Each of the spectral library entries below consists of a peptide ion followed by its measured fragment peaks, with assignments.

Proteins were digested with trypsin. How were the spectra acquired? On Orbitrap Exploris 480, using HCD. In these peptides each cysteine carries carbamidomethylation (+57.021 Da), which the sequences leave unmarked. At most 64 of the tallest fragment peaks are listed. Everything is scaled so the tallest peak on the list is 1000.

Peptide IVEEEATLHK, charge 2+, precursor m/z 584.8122
BEGIN PEAKS
> 101.071|28
> 102.055|55 [Imm-E]
> 105.066|100
> 106.276|35
> 110.071|125 [Imm-H]
> 120.080|69
> 124.039|35
> 129.102|138 [y1-H2O]
> 130.086|54 [y1-NH3]
> 136.075|37
> 147.112|112 [y1]
> 165.102|27
> 169.133|50
> 175.118|33
> 181.060|33
> 185.164|1000 [a2]
> 201.123|53 [int. VE-CO]
> 213.159|418 [b2]
> 216.097|123
> 217.136|42
> 229.117|66 [int. VE]
> 241.081|32 [int. EE-H2O]
> 259.090|34 [int. EE]
> 266.160|65 [y2-H2O]
> 284.171|191 [y2]
> 338.180|29
> 342.202|55 [b3]
> 346.210|30
> 397.255|53 [y3]
> 413.194|27
> 447.725|31
> 461.233|51
> 462.737|31
> 469.731|113 [y8-H2O++]
> 478.736|50 [y8++]
> 498.305|68 [y4]
> 528.266|131 [y9++]
> 532.254|32
> 563.270|40
> 564.275|64
> 569.339|100 [y5]
> 570.349|34
> 575.795|37
> 576.286|41
> 655.293|27
> 659.325|52
> 674.344|65
> 680.370|28 [y6-H2O]
> 698.381|135 [y6]
> 720.855|49
> 757.384|94
> 770.390|87
> 809.412|46 [y7-H2O]
> 810.365|72
> 822.400|40
> 827.423|255 [y7]
> 894.441|79
> 922.460|30
> 923.464|49
> 924.466|70
> 938.456|160 [y8-H2O]
> 956.466|826 [y8]
> 964.449|28
> 1055.533|187 [y9]
END PEAKS
Conf.: confident

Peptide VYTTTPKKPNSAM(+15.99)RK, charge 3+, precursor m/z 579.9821
BEGIN PEAKS
> 127.086|220
> 129.102|578 [y1-H2O]
> 136.075|564 [Imm-Y]
> 147.114|46 [y1]
> 155.081|90
> 185.093|55
> 226.155|139 [int. PK]
> 235.144|825 [a2]
> 249.099|62
> 263.139|339 [b2]
> 265.120|43 [int. YT]
> 276.170|95
> 354.250|72 [int. PKK]
> 364.186|87 [b3]
> 388.176|60
> 410.210|78 [y7++]
> 447.230|48
> 471.275|61
> 480.603|44
> 492.603|193 [y13+++]
> 522.791|43
> 525.755|70
> 526.251|101
> 531.283|55
> 534.959|48
> 538.311|43 [y9++]
> 540.953|86
> 546.958|273 [y14+++]
> 552.650|48
> 552.985|54
> 554.832|123 [y10-CH4SO++]
> 558.651|140 [precursor-CH4SO+++]
> 567.978|53
> 568.308|81
> 573.980|197 [precursor-H2O+++]
> 586.831|505 [y10++]
> 598.629|45
> 599.296|60
> 637.354|206 [y11++]
> 644.056|108
> 644.303|96
> 655.890|56
> 656.390|57
> 667.333|98
> 667.846|45
> 674.353|66
> 686.575|115
> 686.822|153
> 687.878|286 [y12++]
> 706.404|367 [y13-CH4SO++]
> 729.412|58
> 729.897|75
> 738.403|1000 [y13++]
> 755.417|91 [y7-CH4SO]
> 756.410|42
> 759.902|42
> 775.337|203
> 787.936|106 [y14-CH4SO++]
> 810.939|49
> 819.412|249 [y7]
> 819.933|240 [y14++]
> 820.427|280
> 945.976|42
> 947.521|44
END PEAKS
Conf.: confident